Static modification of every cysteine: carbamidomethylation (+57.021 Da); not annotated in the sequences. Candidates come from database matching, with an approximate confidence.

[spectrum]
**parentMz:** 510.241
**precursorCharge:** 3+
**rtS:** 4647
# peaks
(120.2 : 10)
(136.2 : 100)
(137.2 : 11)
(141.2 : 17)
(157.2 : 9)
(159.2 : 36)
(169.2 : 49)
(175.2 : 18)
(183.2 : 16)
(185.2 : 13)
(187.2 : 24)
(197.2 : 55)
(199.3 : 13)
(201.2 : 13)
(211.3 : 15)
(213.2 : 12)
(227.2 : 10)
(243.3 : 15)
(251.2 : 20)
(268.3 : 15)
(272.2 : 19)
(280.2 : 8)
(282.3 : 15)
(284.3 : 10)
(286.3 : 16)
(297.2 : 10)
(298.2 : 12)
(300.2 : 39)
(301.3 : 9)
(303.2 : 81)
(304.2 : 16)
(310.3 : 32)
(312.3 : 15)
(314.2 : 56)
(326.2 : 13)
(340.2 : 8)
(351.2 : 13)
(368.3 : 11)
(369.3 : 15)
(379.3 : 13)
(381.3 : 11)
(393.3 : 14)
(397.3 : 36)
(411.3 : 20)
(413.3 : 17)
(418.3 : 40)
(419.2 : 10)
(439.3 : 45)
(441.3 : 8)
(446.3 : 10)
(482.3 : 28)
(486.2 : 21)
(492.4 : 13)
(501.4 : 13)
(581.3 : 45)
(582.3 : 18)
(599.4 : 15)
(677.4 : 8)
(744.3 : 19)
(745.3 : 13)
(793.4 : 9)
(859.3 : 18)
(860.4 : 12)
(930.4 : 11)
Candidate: ADLWLADYYDQR
Confidence: near certain
PTMs: none; Molecular formula: C70H97N17O22; Matched intensity: 45%; Backbone bonds with an ion: 10 of 11; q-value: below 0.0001; Residues the ladder does not order: A1-D2
Ions assigned: 175.2 (y1); 303.2 (y2); 418.3 (y3); 581.3 (y4); 744.3 (y5); 859.3 (y6); 930.4 (y7); 187.2 (b2); 300.2 (b3); 486.2 (b4); 599.4 (b5); 393.3 (b7(2+)); 157.2 (y1-H2O); 169.2 (b2-H2O); 272.2 (a3); 136.2 (immonium Y); 159.2 (immonium W); 419.2 (y3 M+1); 582.3 (y4 M+1); 860.4 (y6 M+1)

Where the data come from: The sample comes from Salmonella phage SPN3US. Cells pelleted, boiled in SDS buffer, separated on 12% SDS-PAGE, each lane cut into six slices, reduced (TCEP), alkylated (iodoacetamide), trypsin digested in gel; HPLC-ESI-MS/MS on Orbitrap Fusion Lumos. Conditions of this sample: material: cells; medium: M9CA medium with glucose. The digestion used trypsin. Note that the instrument was Orbitrap Fusion Lumos. Low-resolution MS/MS; allow 0.5 m/z on fragment masses.